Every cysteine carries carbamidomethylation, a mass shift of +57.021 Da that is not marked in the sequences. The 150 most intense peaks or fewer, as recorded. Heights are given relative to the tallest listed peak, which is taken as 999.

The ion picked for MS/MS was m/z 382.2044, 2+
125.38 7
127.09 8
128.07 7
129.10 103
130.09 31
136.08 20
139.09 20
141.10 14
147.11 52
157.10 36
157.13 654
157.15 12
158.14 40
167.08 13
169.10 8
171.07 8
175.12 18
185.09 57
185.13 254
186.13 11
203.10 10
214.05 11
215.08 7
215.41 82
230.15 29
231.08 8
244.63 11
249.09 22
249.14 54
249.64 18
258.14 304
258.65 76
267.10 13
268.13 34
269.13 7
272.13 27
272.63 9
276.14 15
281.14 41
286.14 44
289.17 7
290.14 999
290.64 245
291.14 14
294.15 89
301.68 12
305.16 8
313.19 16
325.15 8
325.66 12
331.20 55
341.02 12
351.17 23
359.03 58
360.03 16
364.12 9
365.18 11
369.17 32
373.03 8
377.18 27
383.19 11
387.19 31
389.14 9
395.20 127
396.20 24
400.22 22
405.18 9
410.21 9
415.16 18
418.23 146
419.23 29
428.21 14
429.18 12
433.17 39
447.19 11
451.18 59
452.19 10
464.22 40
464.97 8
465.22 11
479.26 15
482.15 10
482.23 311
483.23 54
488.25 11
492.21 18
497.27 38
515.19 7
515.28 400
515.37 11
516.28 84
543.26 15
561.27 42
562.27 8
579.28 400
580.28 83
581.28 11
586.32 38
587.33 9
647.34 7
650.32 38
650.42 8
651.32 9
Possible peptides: {"LAPSTM[+15.9949]K": "near certain"}
Mods: oxidation on M6
Formula: C32H58N8O11S
Theoretical neutral mass: 762.3946 Da
Error: -0.4 ppm
Share of listed intensity explained: 85%
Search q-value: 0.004
Neutral mass: 762.394 Da
Cleavage: one end was not made by the enzyme
Annotated peaks:
| m/z | ion |
|---|---|
| 129.10 | y1-H2O+ |
| 130.09 | y1-NH3+ |
| 141.10 | internal-AP-CO |
| 147.11 | y1+ |
| 157.10 | internal-PS-CO |
| 157.13 | a2+ |
| 158.14 | a2+ iso1 |
| 167.08 | internal-PS-H2O |
| 169.10 | internal-AP |
| 185.09 | internal-PS |
| 185.13 | b2+ |
| 186.13 | b2+ iso1 |
| 230.15 | y2-CH4SO+ |
| 231.08 | internal-TM[+15.9949]-H2O |
| 249.09 | internal-TM[+15.9949] |
| 258.14 | y5-CH4SO++ |
| 258.65 | y5-CH4SO++ iso1 |
| 268.13 | internal-PST-H2O |
| 276.14 | y2-H2O+ |
| 281.14 | y5-H2O++ |
| 286.14 | internal-PST |
| 290.14 | y5++ |
| 290.64 | y5++ iso1 |
| 291.14 | y5++ iso2 |
| 294.15 | y2+ |
| 325.66 | y6++ |
| 331.20 | y3-CH4SO+ |
| 377.18 | y3-H2O+ |
| 395.20 | y3+ |
| 396.20 | y3+ iso1 |
| 418.23 | y4-CH4SO+ |
| 419.23 | y4-CH4SO+ iso1 |
| 433.17 | internal-PSTM[+15.9949] |
| 464.22 | y4-H2O+ |
| 465.22 | y4-H2O+ iso1 |
| 482.23 | y4+ |
| 483.23 | y4+ iso1 |
| 515.28 | y5-CH4SO+ |
| 516.28 | y5-CH4SO+ iso1 |
| 561.27 | y5-H2O+ |
| 562.27 | y5-H2O+ iso1 |
| 579.28 | y5+ |
| 580.28 | y5+ iso1 |
| 581.28 | y5+ iso2 |
| 586.32 | y6-CH4SO+ |
| 587.33 | y6-CH4SO+ iso1 |
| 650.32 | y6+ |
| 651.32 | y6+ iso1 |

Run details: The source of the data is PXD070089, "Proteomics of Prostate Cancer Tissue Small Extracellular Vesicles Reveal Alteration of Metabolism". Source species: Mus musculus. sEVs isolated by ultracentrifugation with an iodixanol cushion; urea lysis, reduction and alkylation, acetone precipitation, trypsin digestion, C18 desalting; label-free LC-MS/MS on a Q Exactive HF. Sample conditions: material: prostate tissue small extracellular vesicles; extract: ultracentrifugation with iodixanol density cushion. Cleavage enzyme: trypsin. Run on Q Exactive HF, fragmented with HCD.